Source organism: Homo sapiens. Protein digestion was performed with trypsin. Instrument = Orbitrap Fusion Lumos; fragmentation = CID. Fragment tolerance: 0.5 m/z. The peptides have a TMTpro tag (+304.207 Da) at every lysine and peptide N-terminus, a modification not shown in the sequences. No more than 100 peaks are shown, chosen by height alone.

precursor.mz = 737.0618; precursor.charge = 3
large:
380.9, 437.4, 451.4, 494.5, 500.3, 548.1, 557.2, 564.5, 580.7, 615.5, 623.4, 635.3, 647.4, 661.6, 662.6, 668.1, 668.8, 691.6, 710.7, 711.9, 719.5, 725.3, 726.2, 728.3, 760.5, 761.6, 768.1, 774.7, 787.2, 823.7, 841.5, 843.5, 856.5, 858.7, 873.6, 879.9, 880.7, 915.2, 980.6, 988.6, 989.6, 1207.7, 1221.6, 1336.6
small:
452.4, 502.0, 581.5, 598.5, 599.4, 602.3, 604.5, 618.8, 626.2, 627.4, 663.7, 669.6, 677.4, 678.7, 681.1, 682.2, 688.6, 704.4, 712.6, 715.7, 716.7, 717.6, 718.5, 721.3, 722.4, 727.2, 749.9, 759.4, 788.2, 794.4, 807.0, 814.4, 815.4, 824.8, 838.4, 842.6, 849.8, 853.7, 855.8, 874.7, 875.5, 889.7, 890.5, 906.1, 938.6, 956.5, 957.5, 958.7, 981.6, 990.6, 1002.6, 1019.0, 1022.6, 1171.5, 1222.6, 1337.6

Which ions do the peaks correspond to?
b4++ = 380.9, b5++ = 437.4, b9++ = 615.5, y5 = 623.4, b3 = 647.4, b4 = 760.5, b4 iso1 = 761.6, b5-NH3 = 856.5, b13++ = 858.7, b5 = 873.6, b5 iso1 = 874.7, b14++ = 915.2, b15++ = 958.7, y8 = 980.6, y8 iso1 = 981.6, b6 = 988.6, b6 iso1 = 989.6, b16++ = 1022.6, y11 = 1221.6, y11 iso1 = 1222.6, y12 = 1336.6, y12 iso1 = 1337.6

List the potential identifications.
IDNLIDPGSPFLELSQF (confident)

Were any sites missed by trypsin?
None present.

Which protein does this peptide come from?
Methylcrotonoyl-CoA carboxylase beta chain, mitochondrial (MCCC2, Q9HCC0), residues 87 to 103.

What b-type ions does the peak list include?
b3, b4, b5, b6, b9, b13, b14, b15 and b16.

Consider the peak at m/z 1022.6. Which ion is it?
m/z 1022.6 corresponds to b16++, i.e. the first 16 residues (IDNLIDPGSPFLELSQ), charge 2+.